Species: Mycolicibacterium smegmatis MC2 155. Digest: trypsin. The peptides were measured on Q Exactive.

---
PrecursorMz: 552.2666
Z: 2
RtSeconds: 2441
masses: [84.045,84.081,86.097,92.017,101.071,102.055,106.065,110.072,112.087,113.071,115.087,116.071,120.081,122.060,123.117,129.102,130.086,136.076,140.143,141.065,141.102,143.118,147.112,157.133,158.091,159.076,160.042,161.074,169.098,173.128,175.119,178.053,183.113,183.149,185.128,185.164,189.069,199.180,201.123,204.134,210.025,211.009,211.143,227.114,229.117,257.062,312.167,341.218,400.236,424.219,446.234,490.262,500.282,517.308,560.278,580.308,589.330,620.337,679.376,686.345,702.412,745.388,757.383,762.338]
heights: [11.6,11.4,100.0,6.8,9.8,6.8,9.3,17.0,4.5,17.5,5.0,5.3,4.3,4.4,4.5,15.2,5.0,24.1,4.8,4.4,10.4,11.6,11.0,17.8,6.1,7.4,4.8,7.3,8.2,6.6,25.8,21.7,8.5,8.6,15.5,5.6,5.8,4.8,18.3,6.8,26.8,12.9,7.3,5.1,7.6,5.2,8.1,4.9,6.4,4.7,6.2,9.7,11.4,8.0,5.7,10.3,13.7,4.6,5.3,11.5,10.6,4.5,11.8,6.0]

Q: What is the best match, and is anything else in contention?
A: IDLSDNEAAR, probability 90%

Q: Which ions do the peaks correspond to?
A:
  86.097 immonium L/I
  175.119 y1+
  201.123 a2+
  84.045 immonium E-H2O
  229.117 b2+
  102.055 immonium E
  446.234 y4+
  158.091 y1-NH3+
  762.338 y7+
  560.278 y5+
  112.087 immonium R-NH3

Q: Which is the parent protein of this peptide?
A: Uncharacterized protein MSMEG_2731/MSMEI_2664 (MSMEG_2731, A0QVX6), residues 343 to 352.

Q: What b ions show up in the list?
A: b2.

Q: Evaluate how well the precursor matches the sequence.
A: Expected m/z 552.2700; deviation -6.2 ppm.

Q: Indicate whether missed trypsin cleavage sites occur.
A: No missed cleavages.